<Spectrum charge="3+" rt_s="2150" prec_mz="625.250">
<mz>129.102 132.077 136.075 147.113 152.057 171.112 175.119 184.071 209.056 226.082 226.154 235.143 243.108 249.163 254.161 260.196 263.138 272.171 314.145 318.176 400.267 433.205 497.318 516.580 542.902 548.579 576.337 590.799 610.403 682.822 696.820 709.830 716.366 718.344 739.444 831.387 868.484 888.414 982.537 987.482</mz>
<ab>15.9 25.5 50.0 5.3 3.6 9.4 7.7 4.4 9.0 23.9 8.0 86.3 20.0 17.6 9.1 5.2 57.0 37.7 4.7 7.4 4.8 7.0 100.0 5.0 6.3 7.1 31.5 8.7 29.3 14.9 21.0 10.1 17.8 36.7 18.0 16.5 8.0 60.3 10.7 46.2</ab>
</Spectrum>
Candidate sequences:
  NQAS[+79.9663]DS[+79.9663]ENEELPKPR (99%)
Modifications: phosphorylation on S4 and phosphorylation on S6
Chemical formula: C69H114N22O35P2
Theoretical neutral mass: 1872.7292 Da
Intensity explained: 35%
Bond coverage: 10 of 14
Protein: Protein IWS1 homolog (IWS1, Q96ST2)
Location: 284-298
Neutral mass: 1872.728 Da
Peak annotations:
  175.12 y1
  226.08 b2-NH3
  243.11 b2
  249.16 y4++
  254.16 y2-H2O
  272.17 y2
  314.15 b3
  400.27 y3
  497.32 y4
  590.80 y10-H3PO4++
  610.40 y5
  739.44 y6
  868.48 y7
  982.54 y8

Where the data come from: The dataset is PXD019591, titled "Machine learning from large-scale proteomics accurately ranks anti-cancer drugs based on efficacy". The origin of the sample is Homo sapiens. The sample was digested using trypsin. Source instrument: Q Exactive Plus.